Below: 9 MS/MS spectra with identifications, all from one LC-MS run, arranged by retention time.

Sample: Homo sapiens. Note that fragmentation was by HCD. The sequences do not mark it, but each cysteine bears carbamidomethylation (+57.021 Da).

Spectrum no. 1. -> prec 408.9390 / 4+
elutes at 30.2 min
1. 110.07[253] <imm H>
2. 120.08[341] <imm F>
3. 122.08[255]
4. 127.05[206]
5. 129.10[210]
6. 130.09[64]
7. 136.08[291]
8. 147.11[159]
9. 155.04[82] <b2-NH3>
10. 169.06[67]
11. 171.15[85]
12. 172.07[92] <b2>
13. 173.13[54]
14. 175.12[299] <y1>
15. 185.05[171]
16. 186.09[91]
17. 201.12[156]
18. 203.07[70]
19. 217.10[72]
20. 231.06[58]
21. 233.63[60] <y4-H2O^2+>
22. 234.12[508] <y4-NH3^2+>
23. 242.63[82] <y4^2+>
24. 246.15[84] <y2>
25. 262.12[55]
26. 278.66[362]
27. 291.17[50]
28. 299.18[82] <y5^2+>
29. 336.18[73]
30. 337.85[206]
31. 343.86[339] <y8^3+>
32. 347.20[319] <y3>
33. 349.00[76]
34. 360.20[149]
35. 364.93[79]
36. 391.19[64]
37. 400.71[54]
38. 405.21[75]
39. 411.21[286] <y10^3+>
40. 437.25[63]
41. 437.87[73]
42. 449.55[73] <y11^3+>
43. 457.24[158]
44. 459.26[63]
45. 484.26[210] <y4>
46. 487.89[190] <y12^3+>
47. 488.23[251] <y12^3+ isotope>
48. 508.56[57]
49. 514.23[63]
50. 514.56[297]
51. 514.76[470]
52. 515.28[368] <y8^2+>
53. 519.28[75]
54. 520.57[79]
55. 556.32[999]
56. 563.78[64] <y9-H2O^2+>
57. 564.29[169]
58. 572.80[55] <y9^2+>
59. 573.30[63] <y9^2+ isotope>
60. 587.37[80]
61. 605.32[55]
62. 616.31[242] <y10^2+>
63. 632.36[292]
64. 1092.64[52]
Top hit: GNDDSDFRELHTAR
Conf.: near certain, 99%
PTMs: none
Observed mass: 1631.727 Da

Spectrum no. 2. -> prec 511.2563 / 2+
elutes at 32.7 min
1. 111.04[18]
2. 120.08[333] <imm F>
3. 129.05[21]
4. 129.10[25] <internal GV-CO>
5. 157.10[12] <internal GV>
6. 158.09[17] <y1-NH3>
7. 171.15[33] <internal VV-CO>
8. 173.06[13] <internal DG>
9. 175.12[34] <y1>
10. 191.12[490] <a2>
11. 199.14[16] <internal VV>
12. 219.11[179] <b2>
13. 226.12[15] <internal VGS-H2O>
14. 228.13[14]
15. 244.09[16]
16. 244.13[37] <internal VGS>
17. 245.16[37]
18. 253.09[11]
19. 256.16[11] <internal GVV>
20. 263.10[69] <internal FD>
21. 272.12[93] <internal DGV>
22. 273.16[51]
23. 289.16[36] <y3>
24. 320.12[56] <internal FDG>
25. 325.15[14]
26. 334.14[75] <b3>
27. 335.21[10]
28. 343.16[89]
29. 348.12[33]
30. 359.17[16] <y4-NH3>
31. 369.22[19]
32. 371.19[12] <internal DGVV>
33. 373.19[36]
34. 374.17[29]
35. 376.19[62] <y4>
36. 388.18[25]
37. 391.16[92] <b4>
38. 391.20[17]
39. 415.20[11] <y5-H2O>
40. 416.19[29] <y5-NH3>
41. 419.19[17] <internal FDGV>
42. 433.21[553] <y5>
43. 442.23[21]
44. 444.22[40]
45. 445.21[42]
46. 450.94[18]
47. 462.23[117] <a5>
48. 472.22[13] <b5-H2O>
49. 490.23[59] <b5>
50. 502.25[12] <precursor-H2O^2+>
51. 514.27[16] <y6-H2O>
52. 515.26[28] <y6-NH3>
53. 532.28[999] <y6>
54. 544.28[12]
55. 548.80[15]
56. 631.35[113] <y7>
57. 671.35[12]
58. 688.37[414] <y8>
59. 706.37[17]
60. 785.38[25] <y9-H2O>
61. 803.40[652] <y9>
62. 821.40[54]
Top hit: AFDGVVGSGGR
Conf.: near certain, 99%
PTMs: none
Observed mass: 1020.498 Da

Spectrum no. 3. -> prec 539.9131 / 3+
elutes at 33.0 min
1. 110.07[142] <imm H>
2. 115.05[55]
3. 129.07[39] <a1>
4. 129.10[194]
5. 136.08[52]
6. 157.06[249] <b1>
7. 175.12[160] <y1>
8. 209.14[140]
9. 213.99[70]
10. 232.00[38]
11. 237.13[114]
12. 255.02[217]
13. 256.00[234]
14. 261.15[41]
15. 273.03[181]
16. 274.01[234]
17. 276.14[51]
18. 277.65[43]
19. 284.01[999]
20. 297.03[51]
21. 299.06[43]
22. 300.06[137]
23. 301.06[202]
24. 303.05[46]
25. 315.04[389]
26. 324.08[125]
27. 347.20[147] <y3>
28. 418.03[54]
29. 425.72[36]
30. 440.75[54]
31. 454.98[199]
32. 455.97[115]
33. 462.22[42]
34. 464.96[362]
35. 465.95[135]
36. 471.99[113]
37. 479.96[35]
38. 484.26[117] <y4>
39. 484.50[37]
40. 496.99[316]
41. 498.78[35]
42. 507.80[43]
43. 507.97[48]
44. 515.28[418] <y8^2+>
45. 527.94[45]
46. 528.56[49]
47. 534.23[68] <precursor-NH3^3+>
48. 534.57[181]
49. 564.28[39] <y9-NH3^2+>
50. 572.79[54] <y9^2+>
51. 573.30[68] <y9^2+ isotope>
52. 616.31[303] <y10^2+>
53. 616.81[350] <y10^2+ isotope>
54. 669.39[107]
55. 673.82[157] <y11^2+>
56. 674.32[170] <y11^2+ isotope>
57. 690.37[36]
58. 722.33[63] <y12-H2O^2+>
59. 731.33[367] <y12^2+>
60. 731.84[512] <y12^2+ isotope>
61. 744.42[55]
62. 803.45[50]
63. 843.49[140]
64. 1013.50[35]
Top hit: [Acetyl]-NDDSDFRELHTAR
Conf.: near certain, 99%
PTMs: acetylation on the N-terminus
Observed mass: 1616.717 Da

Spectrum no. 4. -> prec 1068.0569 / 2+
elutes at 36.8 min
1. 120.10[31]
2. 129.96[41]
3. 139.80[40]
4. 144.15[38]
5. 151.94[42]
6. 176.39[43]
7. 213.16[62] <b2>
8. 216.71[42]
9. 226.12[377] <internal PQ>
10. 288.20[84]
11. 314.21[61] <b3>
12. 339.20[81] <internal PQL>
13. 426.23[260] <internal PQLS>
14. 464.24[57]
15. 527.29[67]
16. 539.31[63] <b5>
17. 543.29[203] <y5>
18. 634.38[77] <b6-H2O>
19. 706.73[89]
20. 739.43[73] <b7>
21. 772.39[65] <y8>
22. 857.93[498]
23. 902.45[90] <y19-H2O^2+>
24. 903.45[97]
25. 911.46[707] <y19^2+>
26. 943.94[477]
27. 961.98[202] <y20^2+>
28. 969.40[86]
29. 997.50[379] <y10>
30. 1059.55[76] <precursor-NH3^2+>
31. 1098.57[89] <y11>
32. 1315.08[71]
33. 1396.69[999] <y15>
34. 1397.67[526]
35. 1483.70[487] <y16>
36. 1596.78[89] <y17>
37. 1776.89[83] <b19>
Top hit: VLTPQLSPGSGTPQAGTPSPSR
Conf.: very likely, 90%
PTMs: none
Observed mass: 2134.099 Da

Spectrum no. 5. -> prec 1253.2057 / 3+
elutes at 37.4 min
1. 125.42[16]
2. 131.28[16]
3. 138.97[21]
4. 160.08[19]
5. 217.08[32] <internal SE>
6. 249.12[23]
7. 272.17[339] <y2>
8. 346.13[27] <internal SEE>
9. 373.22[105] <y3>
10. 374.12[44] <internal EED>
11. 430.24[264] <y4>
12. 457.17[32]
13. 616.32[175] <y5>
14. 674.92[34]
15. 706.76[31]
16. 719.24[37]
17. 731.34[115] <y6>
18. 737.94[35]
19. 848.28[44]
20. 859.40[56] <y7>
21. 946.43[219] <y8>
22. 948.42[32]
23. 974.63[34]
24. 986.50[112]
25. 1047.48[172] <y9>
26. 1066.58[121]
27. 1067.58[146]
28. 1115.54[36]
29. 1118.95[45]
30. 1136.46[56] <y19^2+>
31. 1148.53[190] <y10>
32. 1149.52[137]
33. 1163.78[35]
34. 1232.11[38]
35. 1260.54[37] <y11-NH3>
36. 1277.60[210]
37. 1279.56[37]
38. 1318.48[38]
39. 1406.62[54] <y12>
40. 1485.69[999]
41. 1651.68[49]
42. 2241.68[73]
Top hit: [Carbamyl]-DDSDFRELHTAREFSEEDEEETTSQDWGTPR
Conf.: very likely, 90%
PTMs: carbamylation on the N-terminus
Observed mass: 3756.595 Da

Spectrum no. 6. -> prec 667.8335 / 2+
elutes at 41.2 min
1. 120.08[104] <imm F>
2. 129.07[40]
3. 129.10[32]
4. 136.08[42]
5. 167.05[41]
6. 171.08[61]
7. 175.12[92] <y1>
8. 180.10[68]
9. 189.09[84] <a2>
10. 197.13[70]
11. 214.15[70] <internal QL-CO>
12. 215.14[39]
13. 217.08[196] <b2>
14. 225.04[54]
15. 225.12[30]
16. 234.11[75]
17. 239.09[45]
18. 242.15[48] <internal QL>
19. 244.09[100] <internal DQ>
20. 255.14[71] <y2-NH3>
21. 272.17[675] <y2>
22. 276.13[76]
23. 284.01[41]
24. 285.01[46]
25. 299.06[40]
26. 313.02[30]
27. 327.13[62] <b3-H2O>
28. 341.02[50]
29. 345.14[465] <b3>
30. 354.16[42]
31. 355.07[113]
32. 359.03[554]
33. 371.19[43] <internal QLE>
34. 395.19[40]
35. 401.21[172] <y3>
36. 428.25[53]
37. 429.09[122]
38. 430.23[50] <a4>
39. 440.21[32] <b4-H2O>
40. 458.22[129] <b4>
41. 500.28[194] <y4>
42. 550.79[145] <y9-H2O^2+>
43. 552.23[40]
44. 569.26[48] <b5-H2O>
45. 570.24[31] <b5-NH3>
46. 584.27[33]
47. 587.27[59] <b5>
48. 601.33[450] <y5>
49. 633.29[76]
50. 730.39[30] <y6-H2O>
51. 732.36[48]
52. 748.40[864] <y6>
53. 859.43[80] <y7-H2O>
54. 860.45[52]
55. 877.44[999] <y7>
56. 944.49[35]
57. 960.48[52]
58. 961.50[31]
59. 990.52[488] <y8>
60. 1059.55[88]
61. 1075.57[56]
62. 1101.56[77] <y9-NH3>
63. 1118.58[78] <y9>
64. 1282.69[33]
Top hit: TDQLEFTVEPR
Conf.: near certain, 99%
PTMs: none
Observed mass: 1333.652 Da

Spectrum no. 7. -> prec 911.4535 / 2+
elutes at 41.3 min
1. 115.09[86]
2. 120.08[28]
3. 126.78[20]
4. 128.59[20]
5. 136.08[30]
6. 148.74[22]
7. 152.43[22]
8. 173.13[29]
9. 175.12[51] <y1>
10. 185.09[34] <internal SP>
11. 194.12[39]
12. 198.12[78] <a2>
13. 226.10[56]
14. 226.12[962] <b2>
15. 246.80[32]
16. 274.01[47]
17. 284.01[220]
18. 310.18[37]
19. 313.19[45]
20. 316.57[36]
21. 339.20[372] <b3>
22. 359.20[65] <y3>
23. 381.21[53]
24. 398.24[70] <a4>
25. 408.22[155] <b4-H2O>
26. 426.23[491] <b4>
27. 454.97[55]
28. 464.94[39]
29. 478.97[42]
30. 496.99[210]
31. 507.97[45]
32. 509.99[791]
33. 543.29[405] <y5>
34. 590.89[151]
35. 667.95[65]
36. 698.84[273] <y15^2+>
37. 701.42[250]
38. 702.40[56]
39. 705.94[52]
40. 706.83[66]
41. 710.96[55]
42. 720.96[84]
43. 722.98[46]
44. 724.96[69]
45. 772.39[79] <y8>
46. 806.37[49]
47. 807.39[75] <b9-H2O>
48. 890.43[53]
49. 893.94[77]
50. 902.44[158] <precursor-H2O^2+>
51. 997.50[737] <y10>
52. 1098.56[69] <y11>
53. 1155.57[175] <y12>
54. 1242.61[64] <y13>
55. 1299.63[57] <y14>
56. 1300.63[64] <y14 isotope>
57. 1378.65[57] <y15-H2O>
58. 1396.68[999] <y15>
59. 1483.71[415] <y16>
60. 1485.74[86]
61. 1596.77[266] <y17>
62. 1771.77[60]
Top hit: PQLSPGSGTPQAGTPSPSR
Conf.: near certain, 99%
PTMs: none
Observed mass: 1820.892 Da

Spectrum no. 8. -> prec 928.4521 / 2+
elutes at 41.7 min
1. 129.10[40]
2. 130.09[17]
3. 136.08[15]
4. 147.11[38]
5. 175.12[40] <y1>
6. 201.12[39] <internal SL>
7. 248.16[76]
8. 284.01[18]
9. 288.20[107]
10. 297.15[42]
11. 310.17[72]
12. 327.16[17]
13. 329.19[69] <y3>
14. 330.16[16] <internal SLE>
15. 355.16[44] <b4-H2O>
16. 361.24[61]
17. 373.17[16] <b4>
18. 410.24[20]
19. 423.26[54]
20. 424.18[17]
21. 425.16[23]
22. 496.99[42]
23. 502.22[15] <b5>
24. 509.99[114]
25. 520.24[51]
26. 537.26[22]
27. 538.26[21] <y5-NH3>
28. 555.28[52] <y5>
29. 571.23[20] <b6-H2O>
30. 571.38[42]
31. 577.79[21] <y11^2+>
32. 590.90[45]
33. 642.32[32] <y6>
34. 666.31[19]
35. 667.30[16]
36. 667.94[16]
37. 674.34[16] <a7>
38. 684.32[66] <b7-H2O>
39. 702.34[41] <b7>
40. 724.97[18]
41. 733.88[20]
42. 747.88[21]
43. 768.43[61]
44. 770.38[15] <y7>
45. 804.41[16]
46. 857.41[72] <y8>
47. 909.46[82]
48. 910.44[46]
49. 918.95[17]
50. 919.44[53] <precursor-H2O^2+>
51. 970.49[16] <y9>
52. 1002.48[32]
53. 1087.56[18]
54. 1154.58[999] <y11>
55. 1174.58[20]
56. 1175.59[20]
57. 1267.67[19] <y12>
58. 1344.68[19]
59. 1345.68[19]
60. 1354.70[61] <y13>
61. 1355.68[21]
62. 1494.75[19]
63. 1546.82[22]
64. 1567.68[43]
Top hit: GDSLESIPSLSQSPEPGR
Conf.: near certain, 99%
PTMs: none
Observed mass: 1854.890 Da

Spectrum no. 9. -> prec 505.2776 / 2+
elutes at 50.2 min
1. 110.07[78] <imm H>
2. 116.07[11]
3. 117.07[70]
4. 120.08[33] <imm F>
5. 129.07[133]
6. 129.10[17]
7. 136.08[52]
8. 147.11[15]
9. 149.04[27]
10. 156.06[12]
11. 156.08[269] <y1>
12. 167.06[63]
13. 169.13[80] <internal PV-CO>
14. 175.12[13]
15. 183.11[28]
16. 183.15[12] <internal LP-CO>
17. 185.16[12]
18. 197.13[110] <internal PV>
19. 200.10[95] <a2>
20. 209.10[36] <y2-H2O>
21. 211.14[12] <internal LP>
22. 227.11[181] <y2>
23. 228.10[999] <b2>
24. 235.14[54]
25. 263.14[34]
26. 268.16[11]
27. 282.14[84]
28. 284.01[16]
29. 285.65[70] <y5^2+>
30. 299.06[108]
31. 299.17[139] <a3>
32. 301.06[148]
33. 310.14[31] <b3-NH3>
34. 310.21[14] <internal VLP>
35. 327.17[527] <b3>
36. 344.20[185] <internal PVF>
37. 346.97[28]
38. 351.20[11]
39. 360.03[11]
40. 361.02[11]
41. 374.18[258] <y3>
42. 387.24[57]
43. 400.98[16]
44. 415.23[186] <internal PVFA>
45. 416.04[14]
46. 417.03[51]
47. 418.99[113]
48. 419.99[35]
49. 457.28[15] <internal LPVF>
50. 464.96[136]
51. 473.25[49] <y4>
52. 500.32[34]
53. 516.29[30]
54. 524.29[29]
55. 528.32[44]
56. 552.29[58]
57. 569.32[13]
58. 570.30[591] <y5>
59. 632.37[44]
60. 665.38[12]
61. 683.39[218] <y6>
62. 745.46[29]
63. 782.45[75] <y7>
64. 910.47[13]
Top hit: [Acetyl]-GQVLPVFAH
Conf.: near certain, 99%
PTMs: acetylation on the N-terminus
Observed mass: 1008.541 Da